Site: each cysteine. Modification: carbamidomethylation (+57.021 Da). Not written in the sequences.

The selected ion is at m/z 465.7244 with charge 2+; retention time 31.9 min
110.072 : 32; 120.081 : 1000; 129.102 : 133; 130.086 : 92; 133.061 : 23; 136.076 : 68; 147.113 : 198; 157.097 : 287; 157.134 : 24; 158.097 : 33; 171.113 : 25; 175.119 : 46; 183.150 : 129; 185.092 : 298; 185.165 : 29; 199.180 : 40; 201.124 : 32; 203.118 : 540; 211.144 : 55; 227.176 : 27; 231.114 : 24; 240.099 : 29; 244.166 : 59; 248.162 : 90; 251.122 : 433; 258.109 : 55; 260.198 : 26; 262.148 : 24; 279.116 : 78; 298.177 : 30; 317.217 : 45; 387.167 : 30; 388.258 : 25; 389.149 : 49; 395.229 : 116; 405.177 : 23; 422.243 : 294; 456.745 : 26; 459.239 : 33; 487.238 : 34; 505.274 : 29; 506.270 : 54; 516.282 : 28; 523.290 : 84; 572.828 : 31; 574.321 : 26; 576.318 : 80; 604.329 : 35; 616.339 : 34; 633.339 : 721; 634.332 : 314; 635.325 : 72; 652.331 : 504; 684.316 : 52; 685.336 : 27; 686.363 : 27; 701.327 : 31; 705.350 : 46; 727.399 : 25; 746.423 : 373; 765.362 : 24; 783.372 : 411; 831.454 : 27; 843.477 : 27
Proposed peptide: FMEQFTK - 99%
Modifications: none
Calculated monoisotopic mass: 929.4317 Da
Mass error: +2.7 ppm
Bonds covered: 6 of 6
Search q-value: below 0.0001
Protein match: Huntingtin-interacting protein 1 (Hip1, Q8VD75)
Location: 262-268
Measured neutral mass: 929.434 Da
Stretches of unproven order: none
Ions assigned: 147.11 y1, 248.16 y2, 395.23 y3, 523.29 y4, 262.15 y4²⁺, 652.33 y5, 783.37 y6, 279.12 b2, 129.10 y1-H2O, 130.09 y1-NH3, 505.27 y4-H2O, 765.36 y6-H2O, 251.12 a2, 240.10 internal-EQ-H2O, 258.11 internal-EQ, 387.17 internal-EQF-H2O, 389.15 internal-MEQ, 405.18 internal-EQF, 120.08 imm. F
Looks chimeric with: SPIGGMAGIK (2+), giving 185.09 b2, 260.20 y2, 298.18 b3, 317.22 y3, 388.26 y4, 576.32 y6, 633.34 y7, 746.42 y8, 843.48 y9

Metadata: Biological source: Mus musculus. The sample: material: primary myoblasts; genotype: floxed control (Tnf flox); time: 2 days differentiation; extract: nuclear protein fraction. Cleaved with trypsin. How were the spectra acquired? On Orbitrap Exploris 480, using HCD.